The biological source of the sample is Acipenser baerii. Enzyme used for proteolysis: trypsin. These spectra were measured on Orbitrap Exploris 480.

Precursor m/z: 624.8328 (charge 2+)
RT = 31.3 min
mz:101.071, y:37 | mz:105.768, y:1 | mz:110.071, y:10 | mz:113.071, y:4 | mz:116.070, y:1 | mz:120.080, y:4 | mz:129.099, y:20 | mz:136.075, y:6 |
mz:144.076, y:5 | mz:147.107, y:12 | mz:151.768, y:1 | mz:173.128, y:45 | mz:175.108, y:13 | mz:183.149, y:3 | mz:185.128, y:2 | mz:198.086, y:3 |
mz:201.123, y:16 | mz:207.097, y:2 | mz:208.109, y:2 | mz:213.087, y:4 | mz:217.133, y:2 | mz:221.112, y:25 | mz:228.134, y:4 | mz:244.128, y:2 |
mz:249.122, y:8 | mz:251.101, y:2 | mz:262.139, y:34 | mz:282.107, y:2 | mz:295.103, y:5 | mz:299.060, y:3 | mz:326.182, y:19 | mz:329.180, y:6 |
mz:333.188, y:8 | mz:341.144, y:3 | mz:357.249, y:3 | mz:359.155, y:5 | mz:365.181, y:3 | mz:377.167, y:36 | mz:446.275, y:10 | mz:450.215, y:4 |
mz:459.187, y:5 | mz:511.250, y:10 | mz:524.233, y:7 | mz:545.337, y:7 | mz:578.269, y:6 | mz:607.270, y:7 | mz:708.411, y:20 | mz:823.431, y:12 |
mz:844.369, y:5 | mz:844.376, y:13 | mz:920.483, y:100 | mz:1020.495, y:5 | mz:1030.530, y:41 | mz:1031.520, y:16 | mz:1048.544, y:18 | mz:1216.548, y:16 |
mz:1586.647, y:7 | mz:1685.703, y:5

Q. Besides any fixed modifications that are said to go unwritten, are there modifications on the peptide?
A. None to report.

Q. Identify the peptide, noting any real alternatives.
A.
1. TVQPDYVIASR, very strong

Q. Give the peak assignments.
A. 101.071 [imm Q], 136.075 [imm Y], 173.128 [a2], 185.128 [int(IA)], 201.123 [b2], 213.087 [int(PD)], 228.134 [int(VQ)], 329.180 [b3], 333.188 [y3], 341.144 [int(QPD)], 446.275 [y4], 524.233 [b5-NH3], 545.337 [y5], 708.411 [y6], 823.431 [y7], 920.483 [y8], 1030.530 [y9-H2O], 1031.520 [y9-NH3], 1048.544 [y9]

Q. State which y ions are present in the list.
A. y3, y4, y5, y6, y7, y8 and y9.

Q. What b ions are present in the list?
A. b2 and b3.

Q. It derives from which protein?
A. 5,6-dihydroxyindole-2-carboxylic acid oxidase (EOD39_14431, A0A444UFZ1, Acipenser ruthenus), residues 145 to 155.